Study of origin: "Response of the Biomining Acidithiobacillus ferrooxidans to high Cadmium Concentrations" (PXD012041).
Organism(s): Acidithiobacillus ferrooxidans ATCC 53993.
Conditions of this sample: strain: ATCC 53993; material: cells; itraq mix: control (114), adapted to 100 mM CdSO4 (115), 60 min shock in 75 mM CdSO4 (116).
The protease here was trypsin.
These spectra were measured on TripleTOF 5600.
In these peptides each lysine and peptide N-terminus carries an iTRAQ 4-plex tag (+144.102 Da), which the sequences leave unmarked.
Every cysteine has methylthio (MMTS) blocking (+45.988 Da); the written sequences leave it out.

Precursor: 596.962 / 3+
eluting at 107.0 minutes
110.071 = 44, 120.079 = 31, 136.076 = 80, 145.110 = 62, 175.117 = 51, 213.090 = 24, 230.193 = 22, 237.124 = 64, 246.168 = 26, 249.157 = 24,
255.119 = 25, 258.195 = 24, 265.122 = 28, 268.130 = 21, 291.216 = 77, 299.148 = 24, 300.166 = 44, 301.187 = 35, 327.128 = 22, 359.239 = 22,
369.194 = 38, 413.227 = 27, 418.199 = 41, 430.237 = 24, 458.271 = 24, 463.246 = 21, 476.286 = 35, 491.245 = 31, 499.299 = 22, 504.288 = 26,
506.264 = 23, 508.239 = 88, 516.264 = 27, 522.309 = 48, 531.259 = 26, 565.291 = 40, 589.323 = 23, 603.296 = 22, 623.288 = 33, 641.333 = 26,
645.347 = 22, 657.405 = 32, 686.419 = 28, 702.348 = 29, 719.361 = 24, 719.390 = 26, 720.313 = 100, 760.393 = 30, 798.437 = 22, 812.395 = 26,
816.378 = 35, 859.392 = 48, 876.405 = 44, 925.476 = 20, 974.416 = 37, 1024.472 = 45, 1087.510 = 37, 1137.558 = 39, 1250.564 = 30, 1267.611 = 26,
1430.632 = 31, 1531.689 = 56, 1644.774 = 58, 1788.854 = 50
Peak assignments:
720.31: y6
508.24: y4
136.08: imm Y
145.11: intact tag
1531.69: y12
175.12: y1
522.31: b3
859.39: y7-NH3
876.41: y7
1087.51: y9-NH3
974.42: y8-NH3
1430.63: b10
1250.56: y10-NH3
641.33: b9 2+
1267.61: y10
504.29: b3-H2O
258.20: b1
230.19: a1
359.24: b2
798.44: b5
Plausible peptides:
1. ITYYLDRPDCLAR (near certain)
Elemental formula: C76[13C]3H125N20[15N]O22S2 | Matched intensity: 38% | Bond coverage: 9 of 12 | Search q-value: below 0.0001 | Protein's organism: Acidithiobacillus ferrooxidans | Observed mass: 1787.864 Da | Residues whose order the peaks leave open: Y4-L5, P8-D9, L11-A12